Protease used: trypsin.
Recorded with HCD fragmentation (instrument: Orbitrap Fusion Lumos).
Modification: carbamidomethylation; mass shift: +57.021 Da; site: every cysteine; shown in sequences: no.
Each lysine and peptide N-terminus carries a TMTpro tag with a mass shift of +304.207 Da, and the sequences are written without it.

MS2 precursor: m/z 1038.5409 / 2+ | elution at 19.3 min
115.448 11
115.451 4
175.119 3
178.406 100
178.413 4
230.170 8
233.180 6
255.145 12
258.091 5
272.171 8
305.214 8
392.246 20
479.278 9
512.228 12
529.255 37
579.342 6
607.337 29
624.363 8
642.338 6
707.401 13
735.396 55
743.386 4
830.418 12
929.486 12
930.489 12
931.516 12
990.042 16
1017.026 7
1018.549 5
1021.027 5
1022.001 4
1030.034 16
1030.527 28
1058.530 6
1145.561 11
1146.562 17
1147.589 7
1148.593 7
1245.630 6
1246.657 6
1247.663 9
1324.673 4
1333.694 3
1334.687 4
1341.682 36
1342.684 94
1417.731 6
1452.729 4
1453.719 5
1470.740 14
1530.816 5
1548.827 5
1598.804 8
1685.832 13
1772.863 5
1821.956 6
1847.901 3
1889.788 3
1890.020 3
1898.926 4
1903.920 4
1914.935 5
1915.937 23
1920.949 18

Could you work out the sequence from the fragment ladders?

Precursor record: m/z 1038.5409 | charge 2+ | neutral mass 2075.067 Da.

From a start of water plus a proton (19.018), the y ions read from the C-terminal end:
y1 175.119: +156.101 = R
y2 272.171: +97.052 = P
y4 529.255: +257.084 = perhaps C(+57.02) + P, or E + Q (order unknown)
y5 642.338: +113.083 = L/I
y6 743.386: +101.048 = T
y7 830.418: +87.032 = S
y8 929.486: +99.068 = V
y9 1058.530: +129.044 = E
y10 1145.561: +87.031 = S
y12 1341.682: +196.121 = perhaps P + V (order unknown)
Step from the last y ion to MH+: 734.39 = a gap, not read here

Series: b; read from: N-terminus; start: a proton (1.007):
b1 392.246: +391.239 = S with the terminal +304.21
b2 479.278: +87.032 = S
b3 607.337: +128.059 = Q
b4 735.396: +128.059 = Q
b6 931.516: +196.120 = perhaps P + V (order unknown)
b7 1018.549: +87.033 = S
b8 1147.589: +129.040 = E
b9 1246.657: +99.068 = V
b10 1333.694: +87.037 = S

These singly charged ions give only part of the sequence: SSQQ<196.120>SEVSTL<257.084>PR. Each L may be isoleucine.

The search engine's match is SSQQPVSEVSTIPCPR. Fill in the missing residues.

196.120: PV, 196.121 by calculation
257.084: PC[Carbamidomethyl], 257.083 by calculation
The whole peptide comes to 2075.064 Da, against 2075.067 measured.

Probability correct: 0.99
Fragment assignments: b_4 (735.396) | y_4 (529.255) | y_12 (1341.682) | b_3 (607.337) | precursor-NH3(2+) 13C (1030.527) | b_1 (392.246) | precursor-NH3(2+) (1030.034) | a_4 (707.401) | b_6 (931.516) | y_4-NH3 (512.228) | y_7 (830.418) | y_8 13C (930.489) | y_8 (929.486) | y_2-NH3 (255.145) | y_10 (1145.561) | b_9 13C (1247.663) | b_2 (479.278) | y_2 (272.171) | tag ion (305.214) | b_8 13C (1148.593) | b_8 (1147.589) | a_3 (579.342) | b_9 (1246.657) | y_5 (642.338) | y_9 (1058.530) | internal-PC (258.091) | b_7 (1018.549) | y_6 (743.386) | b_10 13C (1334.687) | b_10 (1333.694) | y_1 (175.119)